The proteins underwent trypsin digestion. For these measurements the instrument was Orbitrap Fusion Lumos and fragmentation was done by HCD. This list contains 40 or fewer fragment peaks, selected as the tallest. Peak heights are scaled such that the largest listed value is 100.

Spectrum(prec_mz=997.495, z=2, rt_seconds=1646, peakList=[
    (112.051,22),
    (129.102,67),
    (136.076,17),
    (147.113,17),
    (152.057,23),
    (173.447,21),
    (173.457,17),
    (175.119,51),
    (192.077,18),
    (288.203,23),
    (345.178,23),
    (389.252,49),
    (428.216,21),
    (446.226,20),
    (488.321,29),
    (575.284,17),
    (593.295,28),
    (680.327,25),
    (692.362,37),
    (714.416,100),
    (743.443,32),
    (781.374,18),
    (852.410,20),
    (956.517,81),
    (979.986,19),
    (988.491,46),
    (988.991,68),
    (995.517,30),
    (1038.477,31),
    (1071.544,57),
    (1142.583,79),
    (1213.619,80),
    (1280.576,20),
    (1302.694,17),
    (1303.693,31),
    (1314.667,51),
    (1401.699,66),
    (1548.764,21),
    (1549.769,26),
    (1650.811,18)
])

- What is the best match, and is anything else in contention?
  KSETFSTAADNQPEVTIR (0.99)

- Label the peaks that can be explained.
  175.119: y(1)+
288.203: y(2)+
389.252: y(3)+
488.321: y(4)+
714.416: y(6)+
956.517: y(8)+
1071.544: y(9)+
1142.583: y(10)+
1213.619: y(11)+
1314.667: y(12)+
1401.699: y(13)+
1548.764: y(14)+
345.178: b(3)+
446.226: b(4)+
593.295: b(5)+
680.327: b(6)+
781.374: b(7)+
852.410: b(8)+
1038.477: b(10)+
1280.576: b(12)+
428.216: b(4)-H2O+
575.284: b(5)-H2O+
988.491: precursor-H2O++
988.991: precursor-NH3++
1549.769: y(14)+ isotope

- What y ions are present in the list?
  y1, y2, y3, y4, y6, y8, y9, y10, y11, y12, y13 and y14.

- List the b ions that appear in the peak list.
  b3, b4, b5, b6, b7, b8, b10 and b12.